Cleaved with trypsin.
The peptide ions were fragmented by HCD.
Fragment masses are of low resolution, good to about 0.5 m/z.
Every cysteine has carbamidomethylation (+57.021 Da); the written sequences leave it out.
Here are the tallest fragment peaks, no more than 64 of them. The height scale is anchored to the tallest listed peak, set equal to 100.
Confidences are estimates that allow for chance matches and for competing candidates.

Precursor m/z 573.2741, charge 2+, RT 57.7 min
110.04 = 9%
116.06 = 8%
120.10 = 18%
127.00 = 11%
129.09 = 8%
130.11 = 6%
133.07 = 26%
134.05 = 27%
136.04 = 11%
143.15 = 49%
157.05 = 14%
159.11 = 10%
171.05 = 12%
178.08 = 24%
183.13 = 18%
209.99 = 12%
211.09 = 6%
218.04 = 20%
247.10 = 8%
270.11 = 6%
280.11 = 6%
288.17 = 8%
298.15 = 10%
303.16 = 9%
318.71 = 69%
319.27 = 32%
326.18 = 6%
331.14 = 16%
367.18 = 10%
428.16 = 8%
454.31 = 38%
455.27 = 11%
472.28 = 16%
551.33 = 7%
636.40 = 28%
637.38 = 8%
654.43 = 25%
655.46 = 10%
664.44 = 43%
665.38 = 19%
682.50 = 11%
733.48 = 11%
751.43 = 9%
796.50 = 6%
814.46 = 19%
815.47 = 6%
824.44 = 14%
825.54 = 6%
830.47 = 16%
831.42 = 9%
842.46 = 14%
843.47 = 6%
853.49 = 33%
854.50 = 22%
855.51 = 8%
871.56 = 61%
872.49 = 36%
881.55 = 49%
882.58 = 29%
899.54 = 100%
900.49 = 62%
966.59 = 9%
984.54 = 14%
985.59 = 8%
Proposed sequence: EWRPICGID 0.99
Mods: only the fixed ones
Molecular formula: C50H76N14O15S
Theoretical neutral mass: 1144.5335 Da
Precursor mass error: +0.1 ppm
Matched intensity: 33%
Cleavages seen: 6 of 8
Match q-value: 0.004
Neutral mass: 1144.534 Da
Cleavage: one end was not made by the enzyme
Order not fixed by the main ion series: E1-W2, P4-I5
Ions assigned: 116.06 y1-H2O; 134.05 y1; 159.11 W immonium; 247.10 y2; 288.17 a2; 298.15 b2-H2O; 454.31 b3-H2O; 472.28 b3; 551.33 b4-H2O; 664.44 b5-H2O; 682.50 b5; 824.44 b6-H2O; 830.47 y7; 831.42 y7 13C; 842.46 b6; 843.47 b6 13C; 899.54 b7; 900.49 b7 13C